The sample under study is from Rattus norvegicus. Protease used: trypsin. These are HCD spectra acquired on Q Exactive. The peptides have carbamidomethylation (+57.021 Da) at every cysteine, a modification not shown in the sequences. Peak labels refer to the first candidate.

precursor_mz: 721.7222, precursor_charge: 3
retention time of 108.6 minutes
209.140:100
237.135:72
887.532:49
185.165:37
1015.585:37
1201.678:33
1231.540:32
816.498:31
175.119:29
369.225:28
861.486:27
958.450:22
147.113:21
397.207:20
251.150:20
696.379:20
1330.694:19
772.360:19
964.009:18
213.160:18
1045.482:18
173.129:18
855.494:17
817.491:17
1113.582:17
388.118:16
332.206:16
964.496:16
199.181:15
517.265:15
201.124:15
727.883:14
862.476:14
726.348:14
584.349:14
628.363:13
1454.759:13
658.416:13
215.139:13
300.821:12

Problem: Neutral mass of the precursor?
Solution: First m/z − 1.00728, then × 3: 2162.145 Da.

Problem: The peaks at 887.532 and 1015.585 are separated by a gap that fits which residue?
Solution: Gap: 128.053 | Match: glutamine (Q) | Residue mass: 128.059

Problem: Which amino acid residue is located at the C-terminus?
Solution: R, arginine.

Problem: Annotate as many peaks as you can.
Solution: 175.119 = y1 +R, 658.416 = y6, 816.498 = y8 +GT, 887.532 = y9 +A, 1015.585 = y10 +Q, 1201.678 = y11 +W, 1330.694 = y12 +E, 964.009 = y17++, 237.135 = b2 +HV, 696.379 = b6, 332.206 = b3-H2O, 209.140 = a2, 173.129 = internal LS-CO, 185.165 = internal VI-CO, 201.124 = internal LS, 213.160 = internal VI

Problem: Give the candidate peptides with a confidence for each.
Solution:
1. HVIAQFHEWQAGTGLILSR: very high, 99%
Probable second peptide in the scan: NPYSFTPMLEEGTLSKPPR, 3+, precursor 722.03. Ions: 369.225 = y3, 584.349 = y5, 1113.582 = y10, 1454.759 = y13